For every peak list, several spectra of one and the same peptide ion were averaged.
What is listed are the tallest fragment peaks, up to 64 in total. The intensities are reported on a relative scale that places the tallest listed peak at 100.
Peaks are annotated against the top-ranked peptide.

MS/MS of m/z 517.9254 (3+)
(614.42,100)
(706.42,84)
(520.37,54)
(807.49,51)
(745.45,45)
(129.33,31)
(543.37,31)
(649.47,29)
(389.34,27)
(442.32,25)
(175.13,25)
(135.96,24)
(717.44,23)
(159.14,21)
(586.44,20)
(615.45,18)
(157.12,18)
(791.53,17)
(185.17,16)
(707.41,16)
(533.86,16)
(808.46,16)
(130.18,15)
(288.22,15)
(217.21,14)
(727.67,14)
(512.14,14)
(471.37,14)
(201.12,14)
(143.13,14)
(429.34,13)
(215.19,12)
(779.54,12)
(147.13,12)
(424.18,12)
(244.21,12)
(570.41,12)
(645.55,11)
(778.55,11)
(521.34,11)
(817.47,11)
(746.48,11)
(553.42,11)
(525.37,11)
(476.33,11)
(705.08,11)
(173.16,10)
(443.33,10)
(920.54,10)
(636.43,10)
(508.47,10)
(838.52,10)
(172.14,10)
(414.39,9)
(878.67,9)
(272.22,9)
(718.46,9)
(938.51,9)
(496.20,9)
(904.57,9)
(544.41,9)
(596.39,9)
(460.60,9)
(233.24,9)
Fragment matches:
175.13 y1 +R
288.22 y2 +L
389.34 y3 +T
520.37 y4 +M
649.47 y5 +E
706.42 y6 +G
807.49 y7 +T
938.51 y8 +M
442.32 b4
543.37 b5 +T
272.22 b5++
614.42 b6 +A
745.45 b7 +M
525.37 b5-H2O
596.39 b6-H2O
586.44 a6
512.14 p-H2O+++
443.33 b4 M+1
521.34 y4 M+1
544.41 b5 M+1
615.45 b6 M+1
707.41 y6 M+1
746.48 b7 M+1
808.46 y7 M+1
ID: VRADTAMTGEMTLR
Posterior probability: 0.99
Competing matches: n/a
PTMs: none | Monoisotopic mass: 1550.7545 Da | Explained intensity: 55% | Protein's organism: Zea mays | Order not shown by the fragments: V1-D4

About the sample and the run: The sample analysed here came from Zea mays. Precursor fragmentation: HCD. Fragment m/z values are accurate only to about 0.5.